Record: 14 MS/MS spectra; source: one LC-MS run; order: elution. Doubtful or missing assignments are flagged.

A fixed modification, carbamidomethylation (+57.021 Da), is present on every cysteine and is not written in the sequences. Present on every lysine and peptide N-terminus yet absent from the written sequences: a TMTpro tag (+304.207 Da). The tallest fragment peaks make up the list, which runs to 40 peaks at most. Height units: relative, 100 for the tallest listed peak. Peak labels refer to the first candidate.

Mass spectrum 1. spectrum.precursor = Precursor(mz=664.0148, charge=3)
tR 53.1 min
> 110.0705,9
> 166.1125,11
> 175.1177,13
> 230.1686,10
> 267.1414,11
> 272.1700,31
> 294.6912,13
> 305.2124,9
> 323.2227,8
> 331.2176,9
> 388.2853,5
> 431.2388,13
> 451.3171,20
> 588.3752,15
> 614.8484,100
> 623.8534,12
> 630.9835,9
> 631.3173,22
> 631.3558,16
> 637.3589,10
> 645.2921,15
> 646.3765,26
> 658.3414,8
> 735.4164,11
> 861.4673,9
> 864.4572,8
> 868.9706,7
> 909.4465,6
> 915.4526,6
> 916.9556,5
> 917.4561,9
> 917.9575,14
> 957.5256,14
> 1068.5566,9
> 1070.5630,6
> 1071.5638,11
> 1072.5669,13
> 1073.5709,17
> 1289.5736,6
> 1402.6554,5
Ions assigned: immonium H 110.07 | y2++ 294.69 | tag ion 305.21 | b5++ 431.24 | y1 451.32 | y2 588.38 | precursor-H3PO4+++ 631.36 | b8++ 645.29 | precursor-NH3+++ 658.34 | b5 861.47 | b8 1289.57 | b9 1402.66
Plausible peptides:
1) REVGDY[Phospho]GQLHK 50%
Observed mass: 1989.023 Da

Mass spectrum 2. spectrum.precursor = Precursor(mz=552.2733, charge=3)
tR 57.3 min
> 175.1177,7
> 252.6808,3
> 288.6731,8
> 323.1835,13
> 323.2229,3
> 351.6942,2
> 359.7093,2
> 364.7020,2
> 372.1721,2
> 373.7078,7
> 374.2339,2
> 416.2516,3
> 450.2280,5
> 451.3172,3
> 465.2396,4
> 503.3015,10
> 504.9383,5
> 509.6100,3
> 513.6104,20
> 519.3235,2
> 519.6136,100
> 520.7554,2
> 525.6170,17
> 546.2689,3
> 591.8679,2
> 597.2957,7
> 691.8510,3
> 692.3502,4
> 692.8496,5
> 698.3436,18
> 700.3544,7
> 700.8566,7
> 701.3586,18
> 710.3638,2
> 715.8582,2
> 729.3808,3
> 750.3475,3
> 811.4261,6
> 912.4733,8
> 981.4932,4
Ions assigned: y1 175.12 | b2++ 288.67 | b3-H3PO4++ 323.18 | b3++ 372.17 | b4-H3PO4++ 373.71 | y4 450.23 | precursor-H3PO4+++ 519.61 | b6-H2O++ 520.76 | precursor-H2O+++ 546.27 | y5 597.30 | y6 698.34 | y7 811.43 | y8 912.47 | y9-H3PO4 981.49
Plausible peptides:
1) RDS[Phospho]TITFSSTR 99%
Mass error: -4.1 ppm
Observed mass: 1653.798 Da

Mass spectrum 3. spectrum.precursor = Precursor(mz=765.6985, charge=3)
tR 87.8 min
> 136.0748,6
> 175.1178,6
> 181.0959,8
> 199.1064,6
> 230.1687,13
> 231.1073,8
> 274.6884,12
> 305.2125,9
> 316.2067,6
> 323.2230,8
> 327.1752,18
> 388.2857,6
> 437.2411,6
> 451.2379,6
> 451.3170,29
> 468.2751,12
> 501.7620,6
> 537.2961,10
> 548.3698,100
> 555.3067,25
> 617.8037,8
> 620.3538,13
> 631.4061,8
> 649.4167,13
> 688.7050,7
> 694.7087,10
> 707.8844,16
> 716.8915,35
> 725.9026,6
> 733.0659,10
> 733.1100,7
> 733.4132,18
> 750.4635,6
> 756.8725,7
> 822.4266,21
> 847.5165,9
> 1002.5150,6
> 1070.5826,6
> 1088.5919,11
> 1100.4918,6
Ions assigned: immonium Y 136.07 | int(PT-H2O) 181.10 | int(PT) 199.11 | y2++ 274.69 | tag ion 305.21 | y3-H2O++ 316.21 | y1 451.32 | b1 468.28 | b2-H2O 537.30 | y2 548.37 | b2 555.31 | y3-H2O 631.41 | y3 649.42 | y4 750.46 | b5-H3PO4 822.43 | y5 847.52 | b7-H2O 1100.49
Plausible peptides:
1) YSPTS[Phospho]PTYS[Phospho]PTTPK 55%
2) YSPTS[Phospho]PT[Phospho]YSPTTPK 25%
3) YSPT[Phospho]SPTYS[Phospho]PTTPK 10%
Too few site-determining ions to place the modification firmly.
Observed mass: 2294.074 Da

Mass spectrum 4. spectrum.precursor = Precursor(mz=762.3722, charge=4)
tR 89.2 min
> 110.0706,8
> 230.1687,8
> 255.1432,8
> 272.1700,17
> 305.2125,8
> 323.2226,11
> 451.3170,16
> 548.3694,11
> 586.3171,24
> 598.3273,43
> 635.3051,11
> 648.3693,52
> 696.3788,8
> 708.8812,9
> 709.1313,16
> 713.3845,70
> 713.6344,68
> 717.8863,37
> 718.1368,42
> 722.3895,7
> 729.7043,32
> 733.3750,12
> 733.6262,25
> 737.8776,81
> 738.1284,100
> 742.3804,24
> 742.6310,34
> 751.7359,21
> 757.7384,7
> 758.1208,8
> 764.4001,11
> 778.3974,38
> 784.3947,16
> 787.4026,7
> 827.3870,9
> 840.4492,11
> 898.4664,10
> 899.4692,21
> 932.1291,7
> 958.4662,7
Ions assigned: y2-NH3 255.14 | y2 272.17 | tag ion 305.21 | y12-H3PO4++ 586.32 | y6 598.33 | y12++ 635.31 | b10-H3PO4++ 648.37 | precursor-H3PO4++++ 737.88 | precursor-H3PO4++++ isotope 738.13 | precursor-NH3++++ 758.12 | y8-H3PO4 764.40 | y16-H3PO4++ 778.40 | y16++ 827.39 | b14-H3PO4++ 840.45
Plausible peptides:
1) AADRLPNLAS[Phospho]PSAEGPPRPS[Phospho]PGTAPR 55%
Observed mass: 3045.460 Da

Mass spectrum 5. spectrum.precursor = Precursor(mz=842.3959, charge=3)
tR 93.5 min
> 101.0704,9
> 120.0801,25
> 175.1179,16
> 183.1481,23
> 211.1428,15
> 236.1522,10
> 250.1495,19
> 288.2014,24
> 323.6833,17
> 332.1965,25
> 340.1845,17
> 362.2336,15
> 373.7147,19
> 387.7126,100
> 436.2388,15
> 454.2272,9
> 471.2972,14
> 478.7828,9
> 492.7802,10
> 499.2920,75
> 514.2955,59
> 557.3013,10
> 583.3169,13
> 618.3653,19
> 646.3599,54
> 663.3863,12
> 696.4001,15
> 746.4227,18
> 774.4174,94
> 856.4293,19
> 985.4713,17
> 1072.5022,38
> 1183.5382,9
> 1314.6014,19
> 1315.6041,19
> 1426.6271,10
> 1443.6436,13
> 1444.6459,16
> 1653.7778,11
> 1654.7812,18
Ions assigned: immonium Q 101.07 | immonium F 120.08 | y1 175.12 | int(PL-CO) 183.15 | int(PL) 211.14 | b2++ 250.15 | y2 288.20 | b3++ 323.68 | int(PLE) 340.18 | b1 362.23 | b4++ 387.71 | b5++ 436.24 | int(PLEN) 454.23 | a2 471.30 | b6++ 492.78 | b2 499.29 | y4 514.30 | b7++ 557.30 | y5-H3PO4 583.32 | a3 618.37 | b3 646.36 | y6-H3PO4 696.40 | a4 746.42 | b4 774.42 | y7-H3PO4 856.43 | y8-H3PO4 985.47 | y9-H3PO4 1072.50 | y11-H3PO4 1314.60 | y11-H3PO4 isotope 1315.60 | y12-H3PO4 1443.64 | y12-H3PO4 isotope 1444.65 | y14-H3PO4 1653.78 | y14-H3PO4 isotope 1654.78
Plausible peptides:
1) GHFQPLENQSECLS[Phospho]PELR 99%
Mass error: -3.3 ppm
Observed mass: 2524.166 Da

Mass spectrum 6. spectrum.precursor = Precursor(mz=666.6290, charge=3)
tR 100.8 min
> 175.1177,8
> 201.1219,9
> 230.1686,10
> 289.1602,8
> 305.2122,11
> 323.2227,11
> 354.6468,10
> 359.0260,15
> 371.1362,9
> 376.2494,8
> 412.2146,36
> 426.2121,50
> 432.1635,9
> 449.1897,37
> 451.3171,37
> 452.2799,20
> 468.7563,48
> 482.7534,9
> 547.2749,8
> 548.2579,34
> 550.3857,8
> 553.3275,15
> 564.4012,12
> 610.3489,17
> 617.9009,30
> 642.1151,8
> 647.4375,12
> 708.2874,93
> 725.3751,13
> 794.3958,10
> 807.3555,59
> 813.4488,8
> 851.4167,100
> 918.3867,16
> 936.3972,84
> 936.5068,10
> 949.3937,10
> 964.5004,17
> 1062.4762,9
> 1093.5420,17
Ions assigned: y1 175.12 | y2 289.16 | tag ion 305.21 | y5++ 354.65 | y3-NH3 432.16 | y3 449.19 | b1 452.28 | y4 548.26 | b2 553.33 | b3 610.35 | y5 708.29 | b4 725.38 | b5-H3PO4 794.40 | y6 807.36 | b6-H3PO4 851.42 | y7-H2O 918.39 | y7 936.40 | b6 949.39 | b7-H3PO4 964.50 | b7 1062.48 | b8-H3PO4 1093.54
Plausible peptides:
1) FTGDS[Phospho]GIEVCVCNR 99%
Mass error: -2.8 ppm
Observed mass: 1996.865 Da

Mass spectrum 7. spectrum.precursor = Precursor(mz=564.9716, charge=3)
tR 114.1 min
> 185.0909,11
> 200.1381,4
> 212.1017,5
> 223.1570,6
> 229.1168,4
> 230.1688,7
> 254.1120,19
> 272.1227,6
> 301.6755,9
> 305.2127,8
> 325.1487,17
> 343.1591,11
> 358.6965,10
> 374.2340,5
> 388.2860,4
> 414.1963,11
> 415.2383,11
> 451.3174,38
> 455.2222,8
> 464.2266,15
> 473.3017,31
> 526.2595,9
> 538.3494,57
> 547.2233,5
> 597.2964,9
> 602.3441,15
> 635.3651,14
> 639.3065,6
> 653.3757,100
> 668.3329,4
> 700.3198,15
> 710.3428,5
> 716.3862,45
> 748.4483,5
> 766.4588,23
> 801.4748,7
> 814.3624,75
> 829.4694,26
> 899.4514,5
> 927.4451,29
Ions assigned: int(VE) 229.12 | tag ion 305.21 | int(VEN-H2O) 325.15 | int(VEN) 343.16 | y1 451.32 | b2-H3PO4 473.30 | y2 538.35 | b3-H3PO4 602.34 | y3-H2O 635.37 | y3 653.38 | b3 700.32 | b4-H3PO4 716.39 | y4-H2O 748.45 | y4 766.46 | b4 814.36 | b5-H3PO4 829.47 | a5 899.45 | b5 927.45
Plausible peptides:
1) S[Phospho]VENLLDSK 98%
Mass error: -3.7 ppm
Observed mass: 1691.893 Da

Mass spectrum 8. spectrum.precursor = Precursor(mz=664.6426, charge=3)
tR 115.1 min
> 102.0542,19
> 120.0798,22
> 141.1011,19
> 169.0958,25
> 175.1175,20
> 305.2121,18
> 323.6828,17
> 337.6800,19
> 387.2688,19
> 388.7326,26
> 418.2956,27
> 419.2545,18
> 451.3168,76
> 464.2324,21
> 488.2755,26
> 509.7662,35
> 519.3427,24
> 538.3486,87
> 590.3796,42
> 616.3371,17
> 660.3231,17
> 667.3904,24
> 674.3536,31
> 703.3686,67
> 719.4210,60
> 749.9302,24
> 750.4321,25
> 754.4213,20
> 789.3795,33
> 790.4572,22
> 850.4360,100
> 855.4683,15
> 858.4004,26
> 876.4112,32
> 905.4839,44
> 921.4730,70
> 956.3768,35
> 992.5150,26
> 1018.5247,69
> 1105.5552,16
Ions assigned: immonium F 120.08 | int(PA-CO) 141.10 | int(PA) 169.10 | y1 175.12 | tag ion 305.21 | y3 387.27 | b1 419.25 | b2-H3PO4 488.28 | y9++ 509.77 | y5 616.34 | b3-H3PO4 674.35 | y6 703.37 | b4-H3PO4 789.38 | y7 850.44 | b5-H3PO4 876.41 | y8 921.47 | b5-H2O 956.38 | y9 1018.52 | y10 1105.56
Plausible peptides:
1) NS[Phospho]WDSPAFSNDVIR 98%
Mass error: -2.6 ppm
Observed mass: 1990.906 Da

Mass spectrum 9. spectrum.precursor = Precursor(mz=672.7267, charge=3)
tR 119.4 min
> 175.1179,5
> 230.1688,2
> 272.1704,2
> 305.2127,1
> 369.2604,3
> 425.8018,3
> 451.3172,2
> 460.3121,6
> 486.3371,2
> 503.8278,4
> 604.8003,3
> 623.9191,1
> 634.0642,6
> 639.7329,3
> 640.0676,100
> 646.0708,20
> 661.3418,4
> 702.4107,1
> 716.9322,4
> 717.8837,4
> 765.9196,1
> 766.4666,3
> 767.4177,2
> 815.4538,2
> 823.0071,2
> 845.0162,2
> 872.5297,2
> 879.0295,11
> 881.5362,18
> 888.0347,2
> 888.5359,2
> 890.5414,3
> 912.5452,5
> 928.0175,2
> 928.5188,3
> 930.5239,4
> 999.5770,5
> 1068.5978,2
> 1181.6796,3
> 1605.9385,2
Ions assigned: y1 175.12 | tag ion 305.21 | b1++ 369.26 | b2++ 425.80 | b3-H3PO4++ 460.31 | y4 486.34 | b4-H3PO4++ 503.83 | precursor-H3PO4+++ 640.07 | y6 702.41 | b8-H3PO4++ 716.93 | b8++ 765.92 | b9-H3PO4++ 766.47 | b9++ 815.45 | b10-H3PO4++ 823.01 | y8 912.55 | y9 999.58 | y10-H3PO4 1068.60 | y11-H3PO4 1181.68
Plausible peptides:
1) KLS[Phospho]SPLSEVIVR 98%
Mass error: -4.7 ppm
Observed mass: 2015.158 Da

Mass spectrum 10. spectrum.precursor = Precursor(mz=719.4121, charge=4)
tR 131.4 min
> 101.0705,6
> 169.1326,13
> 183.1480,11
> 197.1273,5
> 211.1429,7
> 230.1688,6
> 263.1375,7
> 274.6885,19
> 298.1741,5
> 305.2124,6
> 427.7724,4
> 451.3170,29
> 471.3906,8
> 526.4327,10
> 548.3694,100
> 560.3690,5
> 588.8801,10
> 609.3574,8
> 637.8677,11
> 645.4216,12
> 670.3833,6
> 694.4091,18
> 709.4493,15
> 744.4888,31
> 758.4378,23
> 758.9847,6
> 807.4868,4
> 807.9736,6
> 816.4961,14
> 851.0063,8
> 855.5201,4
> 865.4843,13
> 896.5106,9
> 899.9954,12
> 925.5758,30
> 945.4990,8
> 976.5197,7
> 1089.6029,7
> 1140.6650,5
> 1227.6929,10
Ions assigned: immonium Q 101.07 | int(PV-CO) 169.13 | int(PV) 197.13 | y2++ 274.69 | tag ion 305.21 | y1 451.32 | y2 548.37 | b5-H3PO4++ 560.37 | b6-H3PO4++ 588.88 | b5++ 609.36 | b6++ 637.87 | b7-H3PO4++ 645.42 | b7++ 694.41 | b8-H3PO4++ 709.45 | y4 744.49 | b8++ 758.44 | b9-H3PO4++ 758.98 | b9++ 807.97 | b10-H3PO4++ 816.50 | y5-NH3 855.52 | b10++ 865.48 | b11-H3PO4++ 896.51 | b11++ 945.50
Plausible peptides:
1) KLS[Phospho]SIGIQVDCIQPVPK 55%
2) KLSS[Phospho]IGIQVDCIQPVPK 45%
Too few site-determining ions to place the modification firmly.
Observed mass: 2873.619 Da

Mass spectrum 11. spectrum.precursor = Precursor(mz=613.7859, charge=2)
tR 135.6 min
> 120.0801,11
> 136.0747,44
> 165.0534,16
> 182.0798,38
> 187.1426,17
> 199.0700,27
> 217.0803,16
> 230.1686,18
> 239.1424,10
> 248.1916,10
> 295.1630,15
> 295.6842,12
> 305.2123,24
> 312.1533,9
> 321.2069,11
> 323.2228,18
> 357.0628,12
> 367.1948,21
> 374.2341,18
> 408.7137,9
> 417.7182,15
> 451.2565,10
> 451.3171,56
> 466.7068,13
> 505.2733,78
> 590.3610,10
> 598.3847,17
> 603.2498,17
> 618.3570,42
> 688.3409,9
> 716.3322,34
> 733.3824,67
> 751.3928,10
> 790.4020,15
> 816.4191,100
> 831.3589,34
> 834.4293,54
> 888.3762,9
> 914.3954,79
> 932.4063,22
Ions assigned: immonium Y 136.07 | y1 182.08 | int(DT-H2O) 199.07 | int(DT) 217.08 | y2 295.16 | tag ion 305.21 | b2-H3PO4 505.27 | b2 603.25 | b3-H3PO4 618.36 | a3 688.34 | b3 716.33 | b4-H3PO4 733.38 | b4 831.36 | b5-H3PO4 834.43 | b5-H2O 914.40 | b5 932.41
Plausible peptides:
1) S[Phospho]MLDTLY 99%
Mass error: -4.4 ppm
Observed mass: 1225.557 Da

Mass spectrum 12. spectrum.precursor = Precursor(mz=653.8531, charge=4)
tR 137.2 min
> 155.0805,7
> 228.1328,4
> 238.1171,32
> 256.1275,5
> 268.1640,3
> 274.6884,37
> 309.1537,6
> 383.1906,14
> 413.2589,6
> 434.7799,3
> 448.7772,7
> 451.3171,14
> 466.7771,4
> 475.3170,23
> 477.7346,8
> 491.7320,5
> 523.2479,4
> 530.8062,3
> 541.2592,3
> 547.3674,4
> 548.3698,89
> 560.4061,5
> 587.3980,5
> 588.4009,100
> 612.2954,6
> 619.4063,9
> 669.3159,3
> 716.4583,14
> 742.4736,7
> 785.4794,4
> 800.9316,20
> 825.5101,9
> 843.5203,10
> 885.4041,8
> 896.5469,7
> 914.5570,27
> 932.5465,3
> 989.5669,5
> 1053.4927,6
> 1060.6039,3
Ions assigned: int(PG) 155.08 | int(PGT-H2O) 238.12 | int(PGT) 256.13 | int(LPG) 268.16 | y2++ 274.69 | int(PGLD) 383.19 | y1 451.32 | y6-H3PO4++ 466.78 | b2 475.32 | y8-H3PO4++ 530.81 | int(PGLDSA) 541.26 | y2 548.37 | a3 560.41 | b3 588.40 | y3 619.41 | y4 716.46 | b5 742.47 | y5-H3PO4 785.48 | y14-H3PO4++ 800.93 | b6-H2O 825.51 | b6 843.52 | b7-H2O 896.55 | b7 914.56 | y6-H3PO4 932.55 | y7-H3PO4 989.57 | y8-H3PO4 1060.60
Plausible peptides:
1) GLLPGTAPGLDSAAGFS[Phospho]PAPK 98%
Mass error: -2.9 ppm
Observed mass: 2611.383 Da

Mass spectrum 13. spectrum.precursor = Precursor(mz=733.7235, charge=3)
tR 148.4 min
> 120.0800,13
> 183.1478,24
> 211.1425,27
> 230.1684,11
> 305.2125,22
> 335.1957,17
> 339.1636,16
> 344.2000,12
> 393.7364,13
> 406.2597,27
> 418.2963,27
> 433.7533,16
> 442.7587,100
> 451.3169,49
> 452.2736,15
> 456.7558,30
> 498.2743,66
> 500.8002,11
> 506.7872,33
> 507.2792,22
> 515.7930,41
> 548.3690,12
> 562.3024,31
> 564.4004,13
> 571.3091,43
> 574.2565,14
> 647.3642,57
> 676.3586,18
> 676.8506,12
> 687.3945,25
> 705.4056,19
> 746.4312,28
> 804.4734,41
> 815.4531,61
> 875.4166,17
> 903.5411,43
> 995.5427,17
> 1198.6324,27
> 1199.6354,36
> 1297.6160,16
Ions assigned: tag ion 305.21 | b1 406.26 | y6-H3PO4 574.26 | b4-H2O 687.39 | b4 705.41 | b5 804.47 | y9-H3PO4 875.42 | b6 903.54 | y12-H3PO4 1198.63 | y12-H3PO4 isotope 1199.64
Plausible peptides:
1) TPTTVVPLISTIAGDS[Phospho]SR 45%
2) TPTTVVPLISTIAGDSS[Phospho]R 35%
Too few site-determining ions to place the modification firmly.
Observed mass: 2198.149 Da

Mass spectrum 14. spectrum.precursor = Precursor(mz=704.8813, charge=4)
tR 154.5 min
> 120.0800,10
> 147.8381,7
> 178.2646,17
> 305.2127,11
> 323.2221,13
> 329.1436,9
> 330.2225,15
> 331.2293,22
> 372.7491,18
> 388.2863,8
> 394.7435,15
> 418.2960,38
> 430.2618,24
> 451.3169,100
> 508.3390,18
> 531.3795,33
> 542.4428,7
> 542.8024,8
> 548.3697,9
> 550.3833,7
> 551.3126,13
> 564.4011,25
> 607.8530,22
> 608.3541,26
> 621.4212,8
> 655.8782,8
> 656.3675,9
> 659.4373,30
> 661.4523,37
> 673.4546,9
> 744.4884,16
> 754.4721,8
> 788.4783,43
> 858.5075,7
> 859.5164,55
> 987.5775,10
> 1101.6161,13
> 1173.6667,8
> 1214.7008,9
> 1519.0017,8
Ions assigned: tag ion 305.21 | int(QEA) 329.14 | y3++ 331.23 | y4-H3PO4++ 372.75 | b1 418.30 | y5-H3PO4++ 430.26 | y1 451.32 | b2 531.38 | y2 564.40 | b3 659.44 | y3 661.45 | y4-H3PO4 744.49 | b4 788.48 | b5 859.52 | b6 987.58 | b7 1101.62 | y8-H3PO4 1173.67 | b8 1214.70
Plausible peptides:
1) ILQEAQNLM[Oxidation]ALTNVDT[Phospho]PLK 99%
Mass error: -3.2 ppm
Observed mass: 2815.496 Da

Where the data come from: The sample: fraction: 6. For digestion, trypsin was used. The data were collected using HCD fragmentation.